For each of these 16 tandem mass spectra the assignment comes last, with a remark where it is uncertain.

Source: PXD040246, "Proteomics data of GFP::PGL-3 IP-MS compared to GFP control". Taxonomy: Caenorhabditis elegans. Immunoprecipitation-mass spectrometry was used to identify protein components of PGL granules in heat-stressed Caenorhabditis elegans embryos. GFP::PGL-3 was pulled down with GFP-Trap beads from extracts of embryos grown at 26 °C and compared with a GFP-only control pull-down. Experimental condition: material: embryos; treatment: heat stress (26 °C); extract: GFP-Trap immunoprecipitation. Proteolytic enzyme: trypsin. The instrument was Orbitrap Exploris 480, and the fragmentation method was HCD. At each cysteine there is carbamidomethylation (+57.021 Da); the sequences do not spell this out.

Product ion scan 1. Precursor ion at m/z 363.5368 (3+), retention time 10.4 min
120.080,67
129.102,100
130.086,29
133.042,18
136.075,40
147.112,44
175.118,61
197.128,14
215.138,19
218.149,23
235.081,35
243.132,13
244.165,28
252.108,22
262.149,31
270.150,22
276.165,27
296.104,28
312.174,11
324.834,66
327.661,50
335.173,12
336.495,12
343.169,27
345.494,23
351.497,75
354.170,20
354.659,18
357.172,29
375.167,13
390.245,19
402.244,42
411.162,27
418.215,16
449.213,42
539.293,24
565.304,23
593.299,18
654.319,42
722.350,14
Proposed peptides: none found

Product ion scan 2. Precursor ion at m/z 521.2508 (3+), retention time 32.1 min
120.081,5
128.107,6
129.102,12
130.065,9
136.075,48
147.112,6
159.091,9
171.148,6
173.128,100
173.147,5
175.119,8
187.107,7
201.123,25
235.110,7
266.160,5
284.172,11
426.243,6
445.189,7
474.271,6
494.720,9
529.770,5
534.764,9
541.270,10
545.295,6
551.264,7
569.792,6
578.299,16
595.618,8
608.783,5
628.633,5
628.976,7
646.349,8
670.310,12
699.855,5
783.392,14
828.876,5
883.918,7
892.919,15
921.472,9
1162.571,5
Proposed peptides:
* VHYSQDWTQLER, probability 0.55
Assigned peaks:
m/z 136.08: immonium Y
m/z 159.09: immonium W
m/z 175.12: y1+
m/z 235.11: b4-H2O++
m/z 545.30: y4+
m/z 646.35: y5+
m/z 1162.57: y9+

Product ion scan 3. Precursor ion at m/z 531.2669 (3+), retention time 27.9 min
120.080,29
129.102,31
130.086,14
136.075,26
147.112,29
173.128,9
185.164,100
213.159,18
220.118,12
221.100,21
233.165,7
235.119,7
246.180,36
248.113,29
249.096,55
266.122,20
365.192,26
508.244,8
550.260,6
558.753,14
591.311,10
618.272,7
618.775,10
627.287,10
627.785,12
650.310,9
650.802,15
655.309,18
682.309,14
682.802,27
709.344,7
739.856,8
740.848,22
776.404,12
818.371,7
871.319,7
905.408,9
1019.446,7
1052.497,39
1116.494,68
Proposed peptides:
* ISFEQNYHGGAGIAK, probability 0.60
Assigned peaks:
m/z 120.08: immonium F
m/z 129.10: y1-H2O+
m/z 130.09: y1-NH3+
m/z 136.08: immonium Y
m/z 147.11: y1+
m/z 173.13: a2+
m/z 739.86: y14++
m/z 1019.45: b8+
m/z 1116.49: b10-NH3+

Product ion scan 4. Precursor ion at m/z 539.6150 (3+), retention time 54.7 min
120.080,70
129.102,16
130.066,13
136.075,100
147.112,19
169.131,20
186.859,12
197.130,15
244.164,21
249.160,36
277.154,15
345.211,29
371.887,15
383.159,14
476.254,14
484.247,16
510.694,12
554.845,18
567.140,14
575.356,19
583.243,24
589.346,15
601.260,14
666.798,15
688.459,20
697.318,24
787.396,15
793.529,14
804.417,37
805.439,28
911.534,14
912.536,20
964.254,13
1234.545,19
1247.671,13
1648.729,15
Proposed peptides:
* QGDVSNIVSQLMTPK, probability 0.99
Precursor error: -0.5 ppm
Matched intensity: 31%
Bond coverage: 7 of 14
Assigned peaks:
m/z 129.10: y1-H2O+
m/z 147.11: y1+
m/z 244.16: y2+
m/z 345.21: y3+
m/z 383.16: b4-NH3+
m/z 476.25: y4+
m/z 583.24: b6-H2O+
m/z 589.35: y5+
m/z 601.26: b6+
m/z 697.32: b7-NH3+
m/z 787.40: y7-NH3+
m/z 804.42: y7+

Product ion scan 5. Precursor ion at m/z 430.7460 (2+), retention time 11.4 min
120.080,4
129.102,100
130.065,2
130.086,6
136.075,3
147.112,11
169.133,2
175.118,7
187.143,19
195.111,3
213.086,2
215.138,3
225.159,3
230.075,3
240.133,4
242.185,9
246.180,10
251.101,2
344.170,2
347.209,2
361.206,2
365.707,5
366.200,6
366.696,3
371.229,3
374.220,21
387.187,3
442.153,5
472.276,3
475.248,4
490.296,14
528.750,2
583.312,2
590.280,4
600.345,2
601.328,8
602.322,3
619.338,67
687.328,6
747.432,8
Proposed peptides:
* KLETQNK, probability 0.85
Precursor error: +1.3 ppm
Matched intensity: 38%
Bond coverage: 5 of 6
Assigned peaks:
m/z 129.10: y1-H2O+
m/z 130.09: y1-NH3+
m/z 147.11: y1+
m/z 225.16: b2-NH3+
m/z 242.19: b2+
m/z 366.70: y6++
m/z 371.23: b3+
m/z 472.28: b4+
m/z 583.31: b5-NH3+

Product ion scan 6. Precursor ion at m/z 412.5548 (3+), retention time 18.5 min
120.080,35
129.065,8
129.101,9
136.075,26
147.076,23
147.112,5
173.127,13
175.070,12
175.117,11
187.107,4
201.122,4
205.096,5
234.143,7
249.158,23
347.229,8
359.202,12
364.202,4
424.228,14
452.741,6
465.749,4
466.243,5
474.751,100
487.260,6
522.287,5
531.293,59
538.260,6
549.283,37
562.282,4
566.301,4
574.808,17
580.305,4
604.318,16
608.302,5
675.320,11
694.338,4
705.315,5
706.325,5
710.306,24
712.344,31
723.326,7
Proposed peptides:
* SSITSRPAFNR, probability 0.98
Precursor error: +0.6 ppm
Matched intensity: 55%
Bond coverage: 6 of 10
Assigned peaks:
m/z 120.08: immonium F
m/z 147.08: a2+
m/z 173.13: int. SI-CO
m/z 175.07: b2+
m/z 175.12: y1+
m/z 201.12: int. SI
m/z 424.23: y7++
m/z 465.75: y8-H2O++
m/z 466.24: y8-NH3++
m/z 474.75: y8++
m/z 522.29: y9-H2O++
m/z 531.29: y9++
m/z 566.30: y10-NH3++
m/z 574.81: y10++
m/z 604.32: y5+

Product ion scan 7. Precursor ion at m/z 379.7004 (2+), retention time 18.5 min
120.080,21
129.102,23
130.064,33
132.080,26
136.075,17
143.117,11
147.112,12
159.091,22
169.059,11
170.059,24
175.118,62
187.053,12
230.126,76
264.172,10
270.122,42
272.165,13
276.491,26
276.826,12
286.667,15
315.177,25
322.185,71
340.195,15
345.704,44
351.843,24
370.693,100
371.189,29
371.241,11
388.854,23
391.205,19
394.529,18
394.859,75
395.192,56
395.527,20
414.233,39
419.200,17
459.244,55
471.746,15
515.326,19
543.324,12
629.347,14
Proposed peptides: unknown

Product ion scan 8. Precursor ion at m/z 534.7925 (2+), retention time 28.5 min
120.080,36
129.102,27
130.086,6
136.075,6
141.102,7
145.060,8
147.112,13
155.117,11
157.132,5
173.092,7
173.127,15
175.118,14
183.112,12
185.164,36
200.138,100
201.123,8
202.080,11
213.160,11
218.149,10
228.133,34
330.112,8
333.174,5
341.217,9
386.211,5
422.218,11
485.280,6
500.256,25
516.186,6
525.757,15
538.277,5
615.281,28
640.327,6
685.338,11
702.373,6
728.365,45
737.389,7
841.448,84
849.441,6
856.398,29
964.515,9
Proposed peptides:
* NILLDNPNR, probability 0.95
Precursor error: -1.8 ppm
Matched intensity: 49%
Bond coverage: 6 of 8
Assigned peaks:
m/z 175.12: y1+
m/z 200.14: a2+
m/z 228.13: b2+
m/z 341.22: b3+
m/z 386.21: y3+
m/z 500.26: y4+
m/z 615.28: y5+
m/z 728.37: y6+
m/z 841.45: y7+

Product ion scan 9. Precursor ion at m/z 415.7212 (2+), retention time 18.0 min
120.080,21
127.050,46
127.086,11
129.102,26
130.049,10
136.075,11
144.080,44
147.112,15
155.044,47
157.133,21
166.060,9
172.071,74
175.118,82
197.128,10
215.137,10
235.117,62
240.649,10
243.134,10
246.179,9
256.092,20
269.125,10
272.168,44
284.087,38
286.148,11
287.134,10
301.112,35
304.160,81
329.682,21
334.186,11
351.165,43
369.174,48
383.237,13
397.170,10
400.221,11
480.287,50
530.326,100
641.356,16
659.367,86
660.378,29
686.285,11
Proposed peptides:
* GNELIER, probability 0.45
* GNELLER, probability 0.20
Assigned peaks (top candidate):
m/z 155.04: b2-NH3+
m/z 172.07: b2+
m/z 175.12: y1+
m/z 215.14: int. EL-CO
m/z 243.13: int. EL
m/z 284.09: b3-NH3+
m/z 286.15: y2-H2O+
m/z 287.13: y2-NH3+
m/z 301.11: b3+
m/z 304.16: y2+
m/z 397.17: b4-NH3+
m/z 530.33: y4+
m/z 641.36: y5-H2O+
m/z 659.37: y5+

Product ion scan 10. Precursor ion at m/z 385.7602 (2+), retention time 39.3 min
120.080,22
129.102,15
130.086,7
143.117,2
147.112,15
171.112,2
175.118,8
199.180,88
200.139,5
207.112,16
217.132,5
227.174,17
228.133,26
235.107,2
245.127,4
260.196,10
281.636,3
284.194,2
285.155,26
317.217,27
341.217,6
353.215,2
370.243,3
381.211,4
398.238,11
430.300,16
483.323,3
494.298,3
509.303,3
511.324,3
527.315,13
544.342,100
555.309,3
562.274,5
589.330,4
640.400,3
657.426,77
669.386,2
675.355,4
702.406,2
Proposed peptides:
* LLNLGIK, probability 0.95
Precursor error: -0.4 ppm
Matched intensity: 84%
Bond coverage: 6 of 6
Assigned peaks:
m/z 129.10: y1-H2O+
m/z 130.09: y1-NH3+
m/z 143.12: int. LG-CO
m/z 147.11: y1+
m/z 171.11: int. LG
m/z 199.18: a2+
m/z 200.14: int. LN-CO
m/z 227.17: b2+
m/z 228.13: int. LN
m/z 260.20: y2+
m/z 284.19: int. LGI
m/z 285.16: int. NLG
m/z 317.22: y3+
m/z 341.22: b3+
m/z 398.24: int. LNLG
m/z 430.30: y4+
m/z 483.32: a5+
m/z 494.30: b5-NH3+
m/z 511.32: b5+
m/z 527.32: y5-NH3+
m/z 544.34: y5+
m/z 640.40: y6-NH3+
m/z 657.43: y6+

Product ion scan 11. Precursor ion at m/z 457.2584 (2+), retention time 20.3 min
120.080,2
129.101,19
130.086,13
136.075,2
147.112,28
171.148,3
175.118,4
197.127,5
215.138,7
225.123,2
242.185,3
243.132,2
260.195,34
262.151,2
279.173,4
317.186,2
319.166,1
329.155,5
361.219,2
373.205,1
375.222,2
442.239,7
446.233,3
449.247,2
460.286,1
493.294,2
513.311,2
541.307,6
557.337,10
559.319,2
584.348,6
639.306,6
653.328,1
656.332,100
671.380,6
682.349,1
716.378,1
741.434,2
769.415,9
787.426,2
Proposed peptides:
* EINPVVSR, probability 0.90
Precursor error: -0.7 ppm
Matched intensity: 13%
Bond coverage: 6 of 7
Assigned peaks:
m/z 175.12: y1+
m/z 215.14: a2+
m/z 225.12: b2-H2O+
m/z 243.13: b2+
m/z 262.15: y2+
m/z 279.17: y5++
m/z 361.22: y3+
m/z 460.29: y4+
m/z 557.34: y5+
m/z 671.38: y6+

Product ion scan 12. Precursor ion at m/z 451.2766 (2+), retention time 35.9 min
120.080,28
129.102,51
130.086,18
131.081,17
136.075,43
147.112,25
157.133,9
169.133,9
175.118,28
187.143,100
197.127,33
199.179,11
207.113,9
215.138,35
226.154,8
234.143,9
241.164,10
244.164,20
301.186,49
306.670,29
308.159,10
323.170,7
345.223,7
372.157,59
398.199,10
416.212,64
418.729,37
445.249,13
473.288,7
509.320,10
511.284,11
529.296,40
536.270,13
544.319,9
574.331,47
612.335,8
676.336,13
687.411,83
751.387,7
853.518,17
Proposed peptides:
* TLLTQLGR, probability 0.90
Precursor error: -0.7 ppm
Matched intensity: 34%
Bond coverage: 5 of 7
Assigned peaks:
m/z 175.12: y1+
m/z 187.14: a2+
m/z 197.13: b2-H2O+
m/z 215.14: b2+
m/z 345.22: y3+
m/z 473.29: y4+
m/z 574.33: y5+
m/z 687.41: y6+

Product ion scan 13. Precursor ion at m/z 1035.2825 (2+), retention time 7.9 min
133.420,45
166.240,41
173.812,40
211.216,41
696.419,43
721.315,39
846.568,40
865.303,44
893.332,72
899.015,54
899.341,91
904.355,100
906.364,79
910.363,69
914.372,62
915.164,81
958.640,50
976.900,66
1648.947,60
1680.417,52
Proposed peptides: no peptide assigned

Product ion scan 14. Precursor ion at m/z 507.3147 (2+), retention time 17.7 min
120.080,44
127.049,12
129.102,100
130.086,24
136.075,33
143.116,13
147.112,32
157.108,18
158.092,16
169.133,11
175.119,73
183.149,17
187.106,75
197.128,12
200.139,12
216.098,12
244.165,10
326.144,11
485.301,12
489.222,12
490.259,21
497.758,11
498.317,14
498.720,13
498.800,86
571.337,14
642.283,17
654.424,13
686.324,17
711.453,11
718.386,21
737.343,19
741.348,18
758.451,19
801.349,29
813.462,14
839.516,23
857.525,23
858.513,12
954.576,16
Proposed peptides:
* RVITLAGQR, probability 0.90
Precursor error: +0.7 ppm
Matched intensity: 31%
Bond coverage: 5 of 8
Assigned peaks:
m/z 157.11: y1-H2O+
m/z 158.09: y1-NH3+
m/z 175.12: y1+
m/z 498.32: parent-H2O++
m/z 498.80: parent-NH3++
m/z 654.42: b6+
m/z 711.45: b7+
m/z 758.45: y7+
m/z 839.52: b8+
m/z 857.53: y8+

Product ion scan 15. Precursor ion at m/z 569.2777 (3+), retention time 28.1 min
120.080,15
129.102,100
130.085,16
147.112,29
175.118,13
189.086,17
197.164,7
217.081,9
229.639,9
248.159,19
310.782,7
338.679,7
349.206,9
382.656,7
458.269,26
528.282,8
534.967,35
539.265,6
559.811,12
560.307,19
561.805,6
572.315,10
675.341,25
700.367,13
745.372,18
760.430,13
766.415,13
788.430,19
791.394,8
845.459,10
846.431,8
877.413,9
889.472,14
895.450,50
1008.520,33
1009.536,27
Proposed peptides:
* SEEDRFLEQNPSVR, probability 0.90
Precursor error: +2.7 ppm
Matched intensity: 21%
Bond coverage: 6 of 13
Assigned peaks:
m/z 120.08: immonium F
m/z 175.12: y1+
m/z 189.09: a2+
m/z 217.08: b2+
m/z 229.64: y4++
m/z 458.27: y4+
m/z 572.32: y5+
m/z 700.37: y6+
m/z 745.37: y12++
m/z 877.41: b7+

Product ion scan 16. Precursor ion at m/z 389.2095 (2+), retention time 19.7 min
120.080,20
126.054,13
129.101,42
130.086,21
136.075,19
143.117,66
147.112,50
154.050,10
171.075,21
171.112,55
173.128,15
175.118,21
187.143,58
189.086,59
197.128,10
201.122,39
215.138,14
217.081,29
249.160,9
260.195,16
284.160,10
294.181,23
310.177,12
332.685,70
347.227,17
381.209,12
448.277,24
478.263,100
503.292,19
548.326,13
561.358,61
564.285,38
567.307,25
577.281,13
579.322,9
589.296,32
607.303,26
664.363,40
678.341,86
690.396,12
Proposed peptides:
* VAEPSFK, probability 0.98
Precursor error: -3.1 ppm
Matched intensity: 43%
Bond coverage: 6 of 6
Assigned peaks:
m/z 120.08: immonium F
m/z 129.10: y1-H2O+
m/z 130.09: y1-NH3+
m/z 143.12: a2+
m/z 147.11: y1+
m/z 171.11: b2+
m/z 294.18: y2+
m/z 381.21: y3+
m/z 478.26: y4+
m/z 589.30: y5-H2O+
m/z 607.30: y5+
m/z 678.34: y6+